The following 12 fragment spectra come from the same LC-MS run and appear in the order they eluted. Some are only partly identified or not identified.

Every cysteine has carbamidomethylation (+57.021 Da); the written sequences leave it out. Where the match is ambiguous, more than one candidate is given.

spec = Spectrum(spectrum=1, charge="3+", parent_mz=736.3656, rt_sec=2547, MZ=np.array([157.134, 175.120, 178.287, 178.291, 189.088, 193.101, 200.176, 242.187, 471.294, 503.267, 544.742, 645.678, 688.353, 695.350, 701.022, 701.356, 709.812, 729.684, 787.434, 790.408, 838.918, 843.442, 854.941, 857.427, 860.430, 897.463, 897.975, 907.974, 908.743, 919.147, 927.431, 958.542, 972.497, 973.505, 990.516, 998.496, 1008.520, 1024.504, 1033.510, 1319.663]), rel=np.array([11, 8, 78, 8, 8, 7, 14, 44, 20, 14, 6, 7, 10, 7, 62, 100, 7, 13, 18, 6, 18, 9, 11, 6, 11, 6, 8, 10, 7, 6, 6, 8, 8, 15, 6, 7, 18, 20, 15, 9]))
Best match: unassigned

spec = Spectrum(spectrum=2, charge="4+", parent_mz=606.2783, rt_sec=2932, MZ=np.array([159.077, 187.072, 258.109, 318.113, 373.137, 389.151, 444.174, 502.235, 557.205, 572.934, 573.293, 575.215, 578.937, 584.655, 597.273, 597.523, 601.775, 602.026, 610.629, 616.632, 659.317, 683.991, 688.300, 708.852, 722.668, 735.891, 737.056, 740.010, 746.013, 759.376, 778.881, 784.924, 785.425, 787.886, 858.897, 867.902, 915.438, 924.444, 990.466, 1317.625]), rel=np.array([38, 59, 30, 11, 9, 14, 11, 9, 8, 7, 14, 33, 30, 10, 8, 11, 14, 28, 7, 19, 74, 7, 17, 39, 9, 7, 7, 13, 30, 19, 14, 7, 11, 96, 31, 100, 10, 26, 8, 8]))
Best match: GEADAMICGTVGDYHEHFSVVK - 99%
Peak identities:
867.90 y15^2
787.89 y14^2
659.32 y11^2
187.07 b2
708.85 y12^2
159.08 a2
575.22 b6
858.90 y15-H2O^2
258.11 b3
578.94 y15^3
746.01 y20^3
602.03 p-NH3^4
924.44 y16^2
759.38 y13^2
616.63 y16^3
688.30 b7
601.78 p-H2O^4
778.88 y14-H2O^2
573.29 y9^2
389.15 internal ADAM
318.11 internal DAM
444.17 b5
915.44 y16-H2O^2
373.14 b4
1317.63 y11
557.21 b6-H2O
683.99 y18^3

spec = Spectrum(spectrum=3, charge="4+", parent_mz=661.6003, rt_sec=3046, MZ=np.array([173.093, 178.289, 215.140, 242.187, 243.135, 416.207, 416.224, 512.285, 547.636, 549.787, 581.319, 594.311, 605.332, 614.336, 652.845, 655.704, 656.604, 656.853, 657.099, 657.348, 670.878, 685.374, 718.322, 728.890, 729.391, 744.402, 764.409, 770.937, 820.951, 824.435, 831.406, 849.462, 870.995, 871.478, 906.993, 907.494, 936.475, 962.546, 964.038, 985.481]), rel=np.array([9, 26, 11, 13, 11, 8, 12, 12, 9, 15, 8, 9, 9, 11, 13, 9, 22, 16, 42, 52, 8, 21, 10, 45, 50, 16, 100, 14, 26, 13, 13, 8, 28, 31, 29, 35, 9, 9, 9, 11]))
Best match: ATNTQAMIATIASGNVHIISHPGNPK - 90%
Peak identities:
764.41 y15^2
657.35 p-NH3^4
729.39 y14^2+i
728.89 y14^2
657.10 p-H2O^4
907.49 y18^2+i
871.48 y17^2
906.99 y18^2
820.95 y16^2
685.37 y13^2
831.41 b8
824.44 y24^3
512.29 y5
215.14 internal TI
985.48 b10-H2O
718.32 b7
547.64 y16^3
173.09 b2
962.55 y9
849.46 y8
581.32 y17^3

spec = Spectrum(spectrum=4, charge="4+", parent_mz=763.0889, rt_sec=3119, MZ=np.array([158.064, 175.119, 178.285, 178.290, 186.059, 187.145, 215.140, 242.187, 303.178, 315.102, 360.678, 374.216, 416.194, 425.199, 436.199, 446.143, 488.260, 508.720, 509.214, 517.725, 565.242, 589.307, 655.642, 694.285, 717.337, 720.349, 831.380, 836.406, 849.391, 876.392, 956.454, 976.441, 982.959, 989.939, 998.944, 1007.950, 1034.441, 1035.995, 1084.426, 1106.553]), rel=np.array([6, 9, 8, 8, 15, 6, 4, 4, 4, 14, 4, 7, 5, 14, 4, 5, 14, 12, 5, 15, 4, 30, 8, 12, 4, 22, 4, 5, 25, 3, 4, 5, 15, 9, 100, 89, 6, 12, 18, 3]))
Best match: no reliable match

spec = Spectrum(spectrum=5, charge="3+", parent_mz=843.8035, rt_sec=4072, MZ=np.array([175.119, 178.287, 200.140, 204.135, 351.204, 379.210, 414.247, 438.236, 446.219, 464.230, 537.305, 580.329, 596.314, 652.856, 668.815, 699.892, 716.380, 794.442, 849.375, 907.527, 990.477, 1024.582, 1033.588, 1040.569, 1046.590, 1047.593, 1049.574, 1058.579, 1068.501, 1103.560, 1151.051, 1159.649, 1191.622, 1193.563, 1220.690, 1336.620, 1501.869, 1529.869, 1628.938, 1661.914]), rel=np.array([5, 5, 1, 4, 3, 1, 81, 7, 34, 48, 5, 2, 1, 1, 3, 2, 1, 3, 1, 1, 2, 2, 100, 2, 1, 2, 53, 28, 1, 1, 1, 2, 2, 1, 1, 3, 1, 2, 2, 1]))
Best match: unidentified

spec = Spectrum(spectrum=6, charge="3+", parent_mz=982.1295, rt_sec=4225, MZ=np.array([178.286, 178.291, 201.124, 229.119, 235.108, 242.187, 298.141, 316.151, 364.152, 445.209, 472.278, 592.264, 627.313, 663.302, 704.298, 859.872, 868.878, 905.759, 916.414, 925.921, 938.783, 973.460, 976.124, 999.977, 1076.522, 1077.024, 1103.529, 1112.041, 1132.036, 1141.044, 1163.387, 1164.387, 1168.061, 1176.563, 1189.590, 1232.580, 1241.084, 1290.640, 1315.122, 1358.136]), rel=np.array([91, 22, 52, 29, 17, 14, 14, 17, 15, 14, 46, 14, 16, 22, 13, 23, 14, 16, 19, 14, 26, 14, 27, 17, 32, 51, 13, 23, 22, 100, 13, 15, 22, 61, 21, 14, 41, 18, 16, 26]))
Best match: unidentified

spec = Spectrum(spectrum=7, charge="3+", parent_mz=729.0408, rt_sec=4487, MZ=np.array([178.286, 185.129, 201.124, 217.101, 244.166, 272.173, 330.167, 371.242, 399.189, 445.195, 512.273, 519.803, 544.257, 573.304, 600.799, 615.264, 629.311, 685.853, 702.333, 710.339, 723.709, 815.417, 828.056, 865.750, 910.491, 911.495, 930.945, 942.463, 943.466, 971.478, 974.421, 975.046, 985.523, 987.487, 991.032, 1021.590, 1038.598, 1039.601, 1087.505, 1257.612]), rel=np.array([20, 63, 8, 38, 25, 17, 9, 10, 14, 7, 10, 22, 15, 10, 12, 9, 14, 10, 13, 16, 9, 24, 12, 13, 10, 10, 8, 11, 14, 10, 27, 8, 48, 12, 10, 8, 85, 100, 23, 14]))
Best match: RSEESNGVDLLGIIDEDVPK - 90%
Peak identities:
985.52 y9
974.42 b9
244.17 y2
815.42 y7
1087.51 b10
544.26 b10^2
1257.61 b12
629.31 b12^2
702.33 y6
600.80 b11^2
911.50 y8-H2O+i
685.85 b13^2
910.49 y8-H2O
971.48 b18^2

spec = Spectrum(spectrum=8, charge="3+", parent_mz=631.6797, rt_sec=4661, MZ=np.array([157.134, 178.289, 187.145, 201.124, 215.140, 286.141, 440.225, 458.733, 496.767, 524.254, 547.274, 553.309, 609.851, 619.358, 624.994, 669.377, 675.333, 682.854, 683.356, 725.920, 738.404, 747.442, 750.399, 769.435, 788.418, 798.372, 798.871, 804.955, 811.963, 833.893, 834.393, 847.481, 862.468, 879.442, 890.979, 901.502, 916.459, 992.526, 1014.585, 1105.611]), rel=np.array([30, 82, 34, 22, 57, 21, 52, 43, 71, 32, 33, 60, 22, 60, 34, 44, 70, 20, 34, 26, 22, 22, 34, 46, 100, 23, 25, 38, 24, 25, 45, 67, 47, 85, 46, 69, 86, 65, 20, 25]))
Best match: HISPALMELLLQEAAEK - 99%
Peak identities:
788.42 y7
879.44 b8
496.77 b9^2
675.33 y6
901.50 y8
992.53 b9
553.31 b10^2
619.36 b6
440.23 b8^2
750.40 b7
547.27 y5
1105.61 b10
738.40 b13^2
201.12 internal IS
609.85 b11^2
1014.59 y9

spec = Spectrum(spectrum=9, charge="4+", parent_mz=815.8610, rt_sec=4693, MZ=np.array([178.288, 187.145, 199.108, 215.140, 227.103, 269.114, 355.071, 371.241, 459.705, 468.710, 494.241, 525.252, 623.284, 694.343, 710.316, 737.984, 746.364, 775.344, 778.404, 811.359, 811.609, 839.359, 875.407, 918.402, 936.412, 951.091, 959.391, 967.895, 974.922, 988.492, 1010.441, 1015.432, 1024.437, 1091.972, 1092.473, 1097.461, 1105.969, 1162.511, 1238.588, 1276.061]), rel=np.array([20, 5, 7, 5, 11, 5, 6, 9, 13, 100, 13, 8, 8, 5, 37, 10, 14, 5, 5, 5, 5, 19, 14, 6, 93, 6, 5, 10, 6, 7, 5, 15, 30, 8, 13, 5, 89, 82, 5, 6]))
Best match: no confident match
Several fragments fit a peptide of similar m/z: FDFPDRDDENWLCHSLYLPESESMTR, charge 4, m/z 815.61; its peaks: y4 494.24, y5 623.28, y6 710.32, y7 839.36, y8 936.41

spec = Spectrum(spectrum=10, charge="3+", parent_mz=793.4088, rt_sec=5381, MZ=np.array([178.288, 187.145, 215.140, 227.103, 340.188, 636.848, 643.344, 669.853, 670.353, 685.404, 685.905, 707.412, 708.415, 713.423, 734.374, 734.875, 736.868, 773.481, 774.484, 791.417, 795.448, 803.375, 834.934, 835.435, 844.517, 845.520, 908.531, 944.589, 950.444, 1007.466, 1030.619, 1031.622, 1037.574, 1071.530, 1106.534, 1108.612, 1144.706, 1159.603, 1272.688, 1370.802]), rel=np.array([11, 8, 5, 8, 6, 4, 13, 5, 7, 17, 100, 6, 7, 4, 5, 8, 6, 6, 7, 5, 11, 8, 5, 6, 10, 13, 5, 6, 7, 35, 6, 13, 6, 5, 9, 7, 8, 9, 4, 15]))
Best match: VATITLNPAYDLVGFCPEIER - 90%
Peak identities:
1007.47 y8
643.34 y5
1106.53 y9
1159.60 b11
803.38 y6
950.44 y7
340.19 internal PEI
713.42 b7
1272.69 b12

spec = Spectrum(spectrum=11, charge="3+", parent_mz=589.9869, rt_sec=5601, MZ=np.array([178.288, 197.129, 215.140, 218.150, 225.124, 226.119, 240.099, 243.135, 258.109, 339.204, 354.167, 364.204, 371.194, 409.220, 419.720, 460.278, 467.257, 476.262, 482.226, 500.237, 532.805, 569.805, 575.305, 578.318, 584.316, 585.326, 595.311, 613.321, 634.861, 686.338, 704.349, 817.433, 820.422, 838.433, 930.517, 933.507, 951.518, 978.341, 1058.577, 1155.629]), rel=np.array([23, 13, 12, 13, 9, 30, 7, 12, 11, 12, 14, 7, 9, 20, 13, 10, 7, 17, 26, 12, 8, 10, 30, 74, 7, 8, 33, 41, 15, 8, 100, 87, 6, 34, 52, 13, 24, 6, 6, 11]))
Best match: ELEQLPQLLEDLEAK - 99%
Peak identities:
704.35 y6
817.43 y7
578.32 y10^2
930.52 y8
613.32 b5
838.43 b7
595.31 b5-H2O
226.12 internal PQ
575.31 y5
482.23 b4-H2O
951.52 b8
409.22 y7^2
634.86 y11^2
354.17 b3-H2O
218.15 y2
933.51 b8-H2O
339.20 internal QLP
243.14 b2
500.24 b4
215.14 a2
258.11 internal EQ
1155.63 y10
460.28 y4
569.81 y10-NH3^2
225.12 b2-H2O
371.19 internal LEQ
686.34 y6-H2O
585.33 a5
584.32 p-NH3^3
240.10 internal EQ-H2O
1058.58 y9
820.42 b7-H2O

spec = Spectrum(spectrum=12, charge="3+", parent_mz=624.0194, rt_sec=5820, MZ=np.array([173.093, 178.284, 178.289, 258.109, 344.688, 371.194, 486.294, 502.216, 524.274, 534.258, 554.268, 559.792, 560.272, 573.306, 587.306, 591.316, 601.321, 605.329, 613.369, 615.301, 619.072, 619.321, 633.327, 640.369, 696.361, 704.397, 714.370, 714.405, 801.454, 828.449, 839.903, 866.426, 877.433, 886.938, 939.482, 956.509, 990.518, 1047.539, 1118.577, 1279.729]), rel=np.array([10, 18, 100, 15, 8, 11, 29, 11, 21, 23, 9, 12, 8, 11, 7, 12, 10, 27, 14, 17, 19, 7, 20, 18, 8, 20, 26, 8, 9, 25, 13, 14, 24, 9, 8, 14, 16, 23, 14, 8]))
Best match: TAAFSLPLLQNLDPELK - 99%
Peak identities:
486.29 y4
828.45 y7
640.37 y11^2
956.51 y8
591.32 b6
573.31 b6-H2O
601.32 y5
173.09 b2
801.45 b8
1279.73 y11
714.41 y6
939.48 y8-NH3

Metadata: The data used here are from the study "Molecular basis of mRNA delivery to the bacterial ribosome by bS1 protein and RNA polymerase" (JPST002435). The origin of the sample is Escherichia coli. Sample details: fraction: peptide SEC fraction 8. Protein cleavage by trypsin. Note that the data were acquired on Orbitrap Fusion Lumos with HCD fragmentation.